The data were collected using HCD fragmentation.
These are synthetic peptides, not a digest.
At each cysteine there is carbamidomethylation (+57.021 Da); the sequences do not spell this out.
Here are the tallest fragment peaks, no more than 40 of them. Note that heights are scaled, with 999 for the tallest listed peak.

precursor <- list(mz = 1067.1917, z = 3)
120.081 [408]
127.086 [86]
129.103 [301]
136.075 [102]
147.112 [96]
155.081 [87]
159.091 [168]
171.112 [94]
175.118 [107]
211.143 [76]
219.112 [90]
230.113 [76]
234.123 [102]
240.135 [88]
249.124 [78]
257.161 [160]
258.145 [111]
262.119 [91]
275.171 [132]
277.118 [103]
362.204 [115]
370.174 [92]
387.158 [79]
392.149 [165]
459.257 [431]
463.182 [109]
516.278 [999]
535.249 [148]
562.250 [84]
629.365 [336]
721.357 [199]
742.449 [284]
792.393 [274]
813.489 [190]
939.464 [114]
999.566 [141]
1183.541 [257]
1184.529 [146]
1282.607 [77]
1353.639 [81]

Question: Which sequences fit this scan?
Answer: KQYDSVAFEDVAVNFTQEEWALLGPSQK
Probability: 99%

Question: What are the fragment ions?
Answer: 120.081 b2-H2O(2+) | 127.086 int(GP-CO) | 129.103 y1-H2O | 136.075 immonium Y | 147.112 y1 | 155.081 int(GP) | 159.091 immonium W | 171.112 int(VA) | 219.112 int(AF) | 230.113 int(TQ) | 234.123 int(NF-CO) | 240.135 b2-NH3 | 249.124 int(FT) | 257.161 b2 | 258.145 y2-NH3 | 262.119 int(NF) | 275.171 y2 | 277.118 int(FE) | 362.204 y3 | 370.174 int(GPSQ) | 392.149 int(FED) | 459.257 y4 | 463.182 int(AFED) | 516.278 y5 | 535.249 b4 | 629.365 y6 | 721.357 b6 | 742.449 y7 | 792.393 b7 | 813.489 y8 | 939.464 b8 | 999.566 y9 | 1183.541 b10 | 1282.607 b11 | 1353.639 b12

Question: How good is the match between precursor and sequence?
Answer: m/z calculated: 1067.1909. Resulting error: +0.7 ppm.